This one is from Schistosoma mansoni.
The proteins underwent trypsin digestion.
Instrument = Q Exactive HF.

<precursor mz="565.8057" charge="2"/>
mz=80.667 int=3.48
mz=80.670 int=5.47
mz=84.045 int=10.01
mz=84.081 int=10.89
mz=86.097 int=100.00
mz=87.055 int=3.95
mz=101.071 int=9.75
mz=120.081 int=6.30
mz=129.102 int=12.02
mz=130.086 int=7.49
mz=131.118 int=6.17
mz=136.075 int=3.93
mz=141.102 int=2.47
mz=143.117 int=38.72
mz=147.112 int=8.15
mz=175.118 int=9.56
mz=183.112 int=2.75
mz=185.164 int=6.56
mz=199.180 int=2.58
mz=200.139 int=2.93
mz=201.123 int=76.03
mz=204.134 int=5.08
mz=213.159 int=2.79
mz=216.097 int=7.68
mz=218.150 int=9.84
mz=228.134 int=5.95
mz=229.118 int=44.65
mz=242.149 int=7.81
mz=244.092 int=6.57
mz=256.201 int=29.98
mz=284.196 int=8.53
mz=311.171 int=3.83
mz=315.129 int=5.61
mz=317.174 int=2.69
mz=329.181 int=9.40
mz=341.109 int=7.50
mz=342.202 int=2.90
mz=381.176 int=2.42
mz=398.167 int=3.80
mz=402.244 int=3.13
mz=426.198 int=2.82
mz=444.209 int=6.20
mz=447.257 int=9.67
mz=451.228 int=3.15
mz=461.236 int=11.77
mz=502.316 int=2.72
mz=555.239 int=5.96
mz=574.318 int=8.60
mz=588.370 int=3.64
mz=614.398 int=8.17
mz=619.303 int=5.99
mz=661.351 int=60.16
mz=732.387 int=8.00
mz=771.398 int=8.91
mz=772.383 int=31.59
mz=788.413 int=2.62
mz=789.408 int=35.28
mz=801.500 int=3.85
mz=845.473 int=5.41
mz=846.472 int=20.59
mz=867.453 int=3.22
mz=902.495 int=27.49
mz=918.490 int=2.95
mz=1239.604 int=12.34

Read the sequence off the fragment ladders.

The precursor at m/z 565.8057, charge 2+, has a neutral mass of 1129.597 Da.

y ladder from the C-terminus, baseline water + proton = 19.018:
y1 147.112: +128.094 = K
y2 218.150: +71.038 = A
y4 461.236: +243.086 = perhaps D + Q, or E + N, or G + W (order unknown)
y5 574.318: +113.082 = L/I
y6 661.351: +87.033 = S
y7 789.408: +128.057 = Q
y8 902.495: +113.087 = L/I
Step from the last y ion to MH+: 228.11 = perhaps D + L/I, or E + V, or M + P (order unknown)

Beginning at a proton (1.007), read the b ions from the N-terminus:
b2 229.118: +228.111 = perhaps D + L/I, or E + V, or M + P (order unknown)
b3 342.202: +113.084 = L/I

These singly charged ions give only part of the sequence: [228.111 Da]LQSL[243.086 Da]AK. Each L may be isoleucine.

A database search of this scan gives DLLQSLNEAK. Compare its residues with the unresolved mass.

228.111 = DL (calculated 228.111)
243.086 = NE (calculated 243.086)
Total: 1129.598 Da calculated, 1129.597 Da from the precursor.

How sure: 99%
Marked peaks:
- 84.045: imm E-H2O
- 84.081: imm K-NH3
- 86.097: imm L/I
- 87.055: imm N
- 101.071: imm Q
- 129.102: y1-H2O
- 130.086: y1-NH3
- 147.112: y1
- 200.139: y2-H2O
- 201.123: a2
- 216.097: int(QS)
- 218.150: y2
- 228.134: int(LN)
- 229.118: b2
- 242.149: int(LQ)
- 244.092: int(NE)
- 315.129: int(NEA)
- 329.181: y3-H2O
- 342.202: b3
- 444.209: y4-NH3
- 461.236: y4
- 574.318: y5
- 661.351: y6
- 771.398: y7-H2O
- 772.383: y7-NH3
- 789.408: y7
- 902.495: y8